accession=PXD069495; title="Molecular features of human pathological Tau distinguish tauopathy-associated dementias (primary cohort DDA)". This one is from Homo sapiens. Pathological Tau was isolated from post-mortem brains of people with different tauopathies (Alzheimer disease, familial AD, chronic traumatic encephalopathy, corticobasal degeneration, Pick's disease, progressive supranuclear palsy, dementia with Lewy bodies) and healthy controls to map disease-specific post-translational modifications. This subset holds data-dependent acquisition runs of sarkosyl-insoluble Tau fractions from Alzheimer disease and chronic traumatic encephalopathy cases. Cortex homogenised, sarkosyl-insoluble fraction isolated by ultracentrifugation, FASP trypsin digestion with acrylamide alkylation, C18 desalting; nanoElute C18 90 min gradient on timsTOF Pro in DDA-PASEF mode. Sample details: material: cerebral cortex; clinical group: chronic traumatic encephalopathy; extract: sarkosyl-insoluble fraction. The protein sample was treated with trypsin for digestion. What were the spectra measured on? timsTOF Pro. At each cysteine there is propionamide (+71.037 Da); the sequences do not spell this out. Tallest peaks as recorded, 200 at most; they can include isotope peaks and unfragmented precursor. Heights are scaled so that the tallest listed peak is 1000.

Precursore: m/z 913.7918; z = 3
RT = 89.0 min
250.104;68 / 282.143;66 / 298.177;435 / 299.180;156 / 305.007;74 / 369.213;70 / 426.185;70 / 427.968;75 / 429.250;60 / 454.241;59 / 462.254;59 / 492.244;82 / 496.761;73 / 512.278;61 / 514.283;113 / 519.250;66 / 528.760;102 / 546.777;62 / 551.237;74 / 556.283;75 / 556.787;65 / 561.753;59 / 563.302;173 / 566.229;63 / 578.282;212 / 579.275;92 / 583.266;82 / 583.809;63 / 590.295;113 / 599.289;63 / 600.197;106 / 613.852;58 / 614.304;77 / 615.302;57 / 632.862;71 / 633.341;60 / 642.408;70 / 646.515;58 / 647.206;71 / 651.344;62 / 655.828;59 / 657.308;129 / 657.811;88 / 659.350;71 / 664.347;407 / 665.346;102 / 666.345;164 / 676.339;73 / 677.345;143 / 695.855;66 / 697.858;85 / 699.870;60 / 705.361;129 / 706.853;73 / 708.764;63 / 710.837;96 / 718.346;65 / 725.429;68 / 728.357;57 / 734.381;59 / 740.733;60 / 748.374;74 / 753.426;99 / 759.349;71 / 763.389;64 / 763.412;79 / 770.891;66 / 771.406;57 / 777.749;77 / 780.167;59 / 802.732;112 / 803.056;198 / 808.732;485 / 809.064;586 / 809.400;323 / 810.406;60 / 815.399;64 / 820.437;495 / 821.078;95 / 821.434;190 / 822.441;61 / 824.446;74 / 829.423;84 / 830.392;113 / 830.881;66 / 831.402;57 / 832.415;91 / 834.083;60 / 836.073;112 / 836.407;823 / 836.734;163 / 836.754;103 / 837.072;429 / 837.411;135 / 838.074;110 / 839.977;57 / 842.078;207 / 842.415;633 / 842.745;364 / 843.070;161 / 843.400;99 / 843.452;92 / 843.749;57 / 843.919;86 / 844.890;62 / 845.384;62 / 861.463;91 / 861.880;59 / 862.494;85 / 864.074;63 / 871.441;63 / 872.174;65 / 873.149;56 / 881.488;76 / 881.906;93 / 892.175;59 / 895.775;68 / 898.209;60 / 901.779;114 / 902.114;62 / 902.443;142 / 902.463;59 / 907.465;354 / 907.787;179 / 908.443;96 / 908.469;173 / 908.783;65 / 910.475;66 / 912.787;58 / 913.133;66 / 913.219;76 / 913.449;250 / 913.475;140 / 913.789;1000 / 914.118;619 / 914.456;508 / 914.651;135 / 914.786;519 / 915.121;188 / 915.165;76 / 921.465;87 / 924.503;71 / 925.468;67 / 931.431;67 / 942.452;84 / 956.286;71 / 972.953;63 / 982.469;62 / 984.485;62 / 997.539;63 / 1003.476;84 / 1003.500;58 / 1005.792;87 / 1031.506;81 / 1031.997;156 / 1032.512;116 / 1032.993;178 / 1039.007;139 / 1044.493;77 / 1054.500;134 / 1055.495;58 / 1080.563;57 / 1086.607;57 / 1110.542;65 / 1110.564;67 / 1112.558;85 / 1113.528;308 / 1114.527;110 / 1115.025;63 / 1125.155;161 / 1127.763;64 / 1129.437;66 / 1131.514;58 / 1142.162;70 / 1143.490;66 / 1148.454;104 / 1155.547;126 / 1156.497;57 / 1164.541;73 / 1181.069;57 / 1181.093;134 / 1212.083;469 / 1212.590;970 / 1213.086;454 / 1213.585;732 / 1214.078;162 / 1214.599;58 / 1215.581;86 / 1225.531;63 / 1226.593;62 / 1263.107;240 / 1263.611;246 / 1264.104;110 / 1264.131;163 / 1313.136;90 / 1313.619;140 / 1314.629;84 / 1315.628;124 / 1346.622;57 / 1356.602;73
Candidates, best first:
  LTTPTYGDLN(deam)HLVSATM(ox)SGVTTCLR (likely)
Observed mass: 2738.354 Da
Peaks accounted for: b3-H2O = 298.177 | b3-H2O 13C = 299.180 | y8^2+ = 454.241 | y3 = 462.254 | b5 = 514.283 | y9-NH3^2+ = 519.250 | y4 = 563.302 | y10^2+ = 578.282 | b12-NH3^2+ = 655.828 | y12^2+ = 657.308 | y12^2+ 13C = 657.811 | b6-H2O = 659.350 | y5 = 664.347 | y5 13C = 665.346 | b6 = 677.345 | b13-NH3^2+ = 705.361 | y13^2+ = 706.853 | b7 = 734.381 | b14-H2O^2+ = 748.374 | y14^2+ = 763.389 | y6 = 763.412 | y7 = 820.437 | y7 13C = 821.434 | y7 13C2 = 822.441 | y8 = 907.465 | precursor-H2O^3+ = 907.787 | b17-NH3^2+ = 908.443 | y8 13C = 908.469 | y18^2+ = 1003.476 | y19^2+ = 1031.997 | y9 = 1054.500 | y9 13C = 1055.495 | y20^2+ = 1113.528 | y10 = 1155.547 | y22^2+ = 1212.590 | y22^2+ 13C = 1213.086 | y22^2+ 13C2 = 1213.585 | y22^2+ 13C3 = 1214.078 | y11 = 1226.593 | y23^2+ = 1263.107 | y23^2+ 13C = 1263.611 | y23^2+ 13C2 = 1264.104 | y12 = 1313.619 | y12 13C = 1314.629 | y12 13C2 = 1315.628